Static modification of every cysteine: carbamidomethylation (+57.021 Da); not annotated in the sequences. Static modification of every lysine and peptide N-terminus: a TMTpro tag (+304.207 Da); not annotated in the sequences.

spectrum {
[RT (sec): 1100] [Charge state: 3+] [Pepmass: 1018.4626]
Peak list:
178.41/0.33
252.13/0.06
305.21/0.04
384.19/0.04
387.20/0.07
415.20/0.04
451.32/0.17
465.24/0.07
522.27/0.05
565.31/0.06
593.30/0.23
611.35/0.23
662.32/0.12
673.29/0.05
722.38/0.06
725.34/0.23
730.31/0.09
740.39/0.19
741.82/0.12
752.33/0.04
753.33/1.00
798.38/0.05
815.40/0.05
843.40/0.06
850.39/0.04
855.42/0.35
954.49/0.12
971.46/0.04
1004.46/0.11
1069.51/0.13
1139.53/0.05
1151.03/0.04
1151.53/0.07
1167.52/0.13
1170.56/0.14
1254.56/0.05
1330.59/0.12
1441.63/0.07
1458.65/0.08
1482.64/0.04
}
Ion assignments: {"252.13": "internal PPG", "305.21": "tag ion", "415.20": "internal PPGY", "451.32": "y(1)", "465.24": "b(1)", "522.27": "b(2)", "565.31": "a(3)", "593.30": "b(3)", "611.35": "y(2)", "722.38": "y(3)-H2O", "725.34": "a(4)", "740.39": "y(3)", "753.33": "b(4)", "850.39": "b(5)", "855.42": "y(4)", "954.49": "y(5)", "1004.46": "b(7)", "1069.51": "y(6)", "1139.53": "a(8)", "1151.03": "y(18)++", "1151.53": "y(18)++ iso1", "1167.52": "b(8)", "1170.56": "y(7)", "1254.56": "b(9)", "1330.59": "y(8)", "1441.63": "y(9)-NH3", "1458.65": "y(9)", "1482.64": "b(12)"}
Call: CGACPPGYSGNGIQCTDVDECK
Probability: 99%
Close rivals: none in contention
Share of listed intensity explained: 79% | Bond coverage: 18 of 21 | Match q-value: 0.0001 | Protein's organism: Homo sapiens

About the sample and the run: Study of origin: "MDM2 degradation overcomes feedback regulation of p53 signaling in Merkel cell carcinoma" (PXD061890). Taxonomy: Homo sapiens. The enzyme used for digestion was trypsin. These are HCD spectra acquired on Orbitrap Fusion Lumos.